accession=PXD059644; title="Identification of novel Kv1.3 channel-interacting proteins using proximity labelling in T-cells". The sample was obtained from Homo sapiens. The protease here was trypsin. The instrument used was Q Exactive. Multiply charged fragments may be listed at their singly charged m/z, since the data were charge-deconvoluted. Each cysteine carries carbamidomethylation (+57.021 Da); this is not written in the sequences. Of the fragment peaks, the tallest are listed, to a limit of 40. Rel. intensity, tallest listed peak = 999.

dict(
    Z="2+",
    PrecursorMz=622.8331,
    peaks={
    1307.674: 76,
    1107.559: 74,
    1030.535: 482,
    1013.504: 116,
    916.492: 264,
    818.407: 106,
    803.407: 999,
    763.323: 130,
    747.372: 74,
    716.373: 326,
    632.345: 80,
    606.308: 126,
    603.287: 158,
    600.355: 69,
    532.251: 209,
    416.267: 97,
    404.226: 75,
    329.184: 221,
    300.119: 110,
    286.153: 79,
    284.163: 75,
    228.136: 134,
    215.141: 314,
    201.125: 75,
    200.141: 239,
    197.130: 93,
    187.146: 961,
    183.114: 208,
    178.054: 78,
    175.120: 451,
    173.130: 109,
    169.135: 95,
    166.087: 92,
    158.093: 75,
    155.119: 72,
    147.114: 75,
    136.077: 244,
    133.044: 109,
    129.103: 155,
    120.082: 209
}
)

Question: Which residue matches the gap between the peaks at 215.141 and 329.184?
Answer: Gap of 114.043 observed, consistent with residue mass 114.043 for asparagine (N).

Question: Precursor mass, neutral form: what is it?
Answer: With 1.00728 as the proton mass, (m/z − 1.00728) × 2 = 1243.652 Da.

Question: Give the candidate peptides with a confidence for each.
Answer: TLNISGNEIQR - 0.99

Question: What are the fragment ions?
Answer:
158.09 y(1)-NH3
173.13 int IS-CO
175.12 y(1)
183.11 int IS-H2O
187.15 a(2)
197.13 b(2)-H2O
200.14 int LN-CO
201.13 int IS
215.14 b(2)
228.14 int LN
286.15 y(2)-NH3
329.18 b(3)
416.27 y(3)
716.37 y(6)
803.41 y(7)
916.49 y(8)
1013.50 y(9)-NH3
1030.54 y(9)